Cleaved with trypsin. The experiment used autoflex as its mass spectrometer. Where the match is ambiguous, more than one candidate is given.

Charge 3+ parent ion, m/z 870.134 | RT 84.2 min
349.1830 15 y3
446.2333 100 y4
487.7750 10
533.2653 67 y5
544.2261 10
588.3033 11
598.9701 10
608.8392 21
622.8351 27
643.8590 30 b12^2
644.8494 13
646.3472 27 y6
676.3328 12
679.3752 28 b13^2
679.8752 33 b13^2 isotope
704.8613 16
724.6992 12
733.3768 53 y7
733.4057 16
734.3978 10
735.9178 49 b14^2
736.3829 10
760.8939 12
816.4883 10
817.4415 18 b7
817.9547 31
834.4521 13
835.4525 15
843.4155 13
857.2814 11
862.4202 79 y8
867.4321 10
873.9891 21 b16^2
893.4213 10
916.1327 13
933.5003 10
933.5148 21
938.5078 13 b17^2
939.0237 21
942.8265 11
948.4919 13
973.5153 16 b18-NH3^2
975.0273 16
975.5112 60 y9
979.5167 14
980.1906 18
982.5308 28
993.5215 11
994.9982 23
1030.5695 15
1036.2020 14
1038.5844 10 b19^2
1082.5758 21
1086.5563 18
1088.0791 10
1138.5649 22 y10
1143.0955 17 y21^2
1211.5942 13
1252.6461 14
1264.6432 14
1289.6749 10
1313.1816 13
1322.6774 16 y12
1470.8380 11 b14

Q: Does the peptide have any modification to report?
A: Nope.

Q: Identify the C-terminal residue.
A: Arginine, i.e. R.

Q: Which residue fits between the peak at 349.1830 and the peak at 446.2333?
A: Peak-to-peak difference 97.0503; matches proline (P), residue mass 97.0528.

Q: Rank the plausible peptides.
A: IIPNHELVGELAALYLESISPSSR, very strong, 99%

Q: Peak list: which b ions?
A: b7, b12, b13, b14, b16, b17 and b19.

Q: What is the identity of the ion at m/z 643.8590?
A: For m/z 643.8590, the assignment is b12^2: the first 12 residues (IIPNHELVGELA), charge 2+.